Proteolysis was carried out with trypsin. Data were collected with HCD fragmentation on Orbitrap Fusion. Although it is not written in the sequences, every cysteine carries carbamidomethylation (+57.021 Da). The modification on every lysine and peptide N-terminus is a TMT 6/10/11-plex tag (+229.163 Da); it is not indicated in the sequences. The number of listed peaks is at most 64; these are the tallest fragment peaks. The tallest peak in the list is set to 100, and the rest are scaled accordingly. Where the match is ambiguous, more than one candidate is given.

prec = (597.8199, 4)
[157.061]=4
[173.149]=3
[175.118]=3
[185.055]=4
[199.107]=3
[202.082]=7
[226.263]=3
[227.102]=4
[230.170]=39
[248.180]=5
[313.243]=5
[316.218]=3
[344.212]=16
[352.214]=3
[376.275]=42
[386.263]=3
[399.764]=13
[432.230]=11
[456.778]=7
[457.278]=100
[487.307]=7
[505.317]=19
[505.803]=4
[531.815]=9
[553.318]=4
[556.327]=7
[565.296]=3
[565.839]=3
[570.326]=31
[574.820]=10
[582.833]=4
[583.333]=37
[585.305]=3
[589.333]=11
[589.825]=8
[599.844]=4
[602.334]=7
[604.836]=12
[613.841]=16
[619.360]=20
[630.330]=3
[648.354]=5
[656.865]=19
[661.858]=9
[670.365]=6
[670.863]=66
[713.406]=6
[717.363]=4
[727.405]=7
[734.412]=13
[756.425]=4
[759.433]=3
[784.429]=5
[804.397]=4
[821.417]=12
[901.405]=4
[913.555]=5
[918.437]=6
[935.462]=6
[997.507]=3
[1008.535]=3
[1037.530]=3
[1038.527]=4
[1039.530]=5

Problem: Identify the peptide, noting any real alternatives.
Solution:
  NPKDPESNINSDNEK, probability 99%

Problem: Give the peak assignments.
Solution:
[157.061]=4 ?
[173.149]=3 ?
[175.118]=3 ?
[185.055]=4 ?
[199.107]=3 int. PE-28
[202.082]=7 int. SN
[226.263]=3 ?
[227.102]=4 int. PE
[230.170]=39 whole tag
[248.180]=5 ?
[313.243]=5 ?
[316.218]=3 a1
[344.212]=16 b1
[352.214]=3 ?
[376.275]=42 y1
[386.263]=3 ?
[399.764]=13 b3(2+)
[432.230]=11 ?
[456.778]=7 ?
[457.278]=100 b4(2+)
[487.307]=7 y2-18
[505.317]=19 y2
[505.803]=4 b5(2+)
[531.815]=9 ?
[553.318]=4 ?
[556.327]=7 ?
[565.296]=3 ?
[565.839]=3 ?
[570.326]=31 b6(2+)
[574.820]=10 ?
[582.833]=4 ?
[583.333]=37 ?
[585.305]=3 ?
[589.333]=11 ?
[589.825]=8 ?
[599.844]=4 ?
[602.334]=7 y3-17
[604.836]=12 b7-18(2+)
[613.841]=16 b7(2+)
[619.360]=20 y3
[630.330]=3 ?
[648.354]=5 ?
[656.865]=19 ?
[661.858]=9 b8-18(2+)
[670.365]=6 ?
[670.863]=66 b8(2+)
[713.406]=6 ?
[717.363]=4 y4-17
[727.405]=7 b9(2+)
[734.412]=13 ?
[756.425]=4 ?
[759.433]=3 ?
[784.429]=5 b10(2+)
[804.397]=4 y5-17
[821.417]=12 y5
[901.405]=4 ?
[913.555]=5 b4
[918.437]=6 y6-17
[935.462]=6 y6
[997.507]=3 ?
[1008.535]=3 ?
[1037.530]=3 ?
[1038.527]=4 ?
[1039.530]=5 ?

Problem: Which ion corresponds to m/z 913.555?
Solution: m/z 913.555 corresponds to b4, i.e. the first 4 residues (NPKD), charge 1+.